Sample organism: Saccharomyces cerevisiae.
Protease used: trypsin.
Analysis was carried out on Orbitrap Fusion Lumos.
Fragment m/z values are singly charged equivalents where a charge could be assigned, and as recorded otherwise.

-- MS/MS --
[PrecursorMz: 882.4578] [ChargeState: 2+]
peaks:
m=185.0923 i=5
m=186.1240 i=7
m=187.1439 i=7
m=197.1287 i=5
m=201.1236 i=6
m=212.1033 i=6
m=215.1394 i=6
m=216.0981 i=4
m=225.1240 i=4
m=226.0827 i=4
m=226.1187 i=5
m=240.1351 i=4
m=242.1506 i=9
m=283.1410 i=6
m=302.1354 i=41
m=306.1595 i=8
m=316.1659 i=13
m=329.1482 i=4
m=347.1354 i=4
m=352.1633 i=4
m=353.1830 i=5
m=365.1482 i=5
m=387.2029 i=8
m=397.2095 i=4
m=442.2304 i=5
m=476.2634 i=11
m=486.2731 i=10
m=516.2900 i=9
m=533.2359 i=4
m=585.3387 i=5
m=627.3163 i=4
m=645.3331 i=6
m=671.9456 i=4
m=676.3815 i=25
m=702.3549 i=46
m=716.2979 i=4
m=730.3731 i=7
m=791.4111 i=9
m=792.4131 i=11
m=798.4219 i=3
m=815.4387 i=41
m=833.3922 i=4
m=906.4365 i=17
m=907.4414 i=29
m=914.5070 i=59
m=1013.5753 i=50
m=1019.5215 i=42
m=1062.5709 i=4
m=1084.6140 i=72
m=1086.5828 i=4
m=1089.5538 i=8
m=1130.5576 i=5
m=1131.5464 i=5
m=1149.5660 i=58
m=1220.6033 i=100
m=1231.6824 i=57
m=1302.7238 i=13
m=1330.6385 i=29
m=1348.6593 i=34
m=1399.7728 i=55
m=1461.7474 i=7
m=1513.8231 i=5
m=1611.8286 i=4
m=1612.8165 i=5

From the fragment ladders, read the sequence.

The precursor is at m/z 882.4578, its charge is 2+, and its neutral mass is 1762.901 Da.

y-ion series, C-terminus onward, starting at 19.018 (water plus a proton):
y? 516.2900: +497.2722 = residues not identified by this step
y? 645.3331: +129.0431 = E
y? 702.3549: +57.0218 = G
y? 815.4387: +113.0838 = L/I
y? 914.5070: +99.0683 = V
y? 1013.5753: +99.0683 = V
y? 1084.6140: +71.0387 = A
y? 1231.6824: +147.0684 = F
y? 1302.7238: +71.0414 = A
y? 1399.7728: +97.0490 = P
y? 1513.8231: +114.0503 = N
MH+ minus the last y ion: 250.09 = tentatively C + F, or S + Y, order unknown

b ions, from the N-terminus, starting at a proton (1.007):
b? 365.1482: +364.1409 = residues not identified by this step
b? 533.2359: +168.0877 = tentatively A + P, order unknown
b? 1062.5709: +529.3350 = residues not identified by this step

Together the steps give [gap 250.09]NPAFAVVLGE[gap 497.2722], with each open stretch written as its mass. Each L may be isoleucine.

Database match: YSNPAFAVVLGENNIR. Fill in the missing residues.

250.09 Da is YS, whose residues add up to 250.095.
497.2722 Da is NNIR, whose residues add up to 497.271.
The peptide's calculated mass is 1762.900 Da.

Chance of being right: 99%
Peak annotations:
212.10: NP internal
283.14: NPA internal
316.17: PAF internal
347.14: b3-H2O
365.15: b3
387.20: PAFA internal
486.27: PAFAV internal
516.29: y4
533.24: b5
585.34: PAFAVV internal
627.32: y5-H2O
645.33: y5
702.35: y6
792.41: y15-NH3²⁺
815.44: y7
833.39: b8-NH3
914.51: y8
1013.58: y9
1062.57: b10
1084.61: y10
1231.68: y11
1302.72: y12
1399.77: y13
1513.82: y14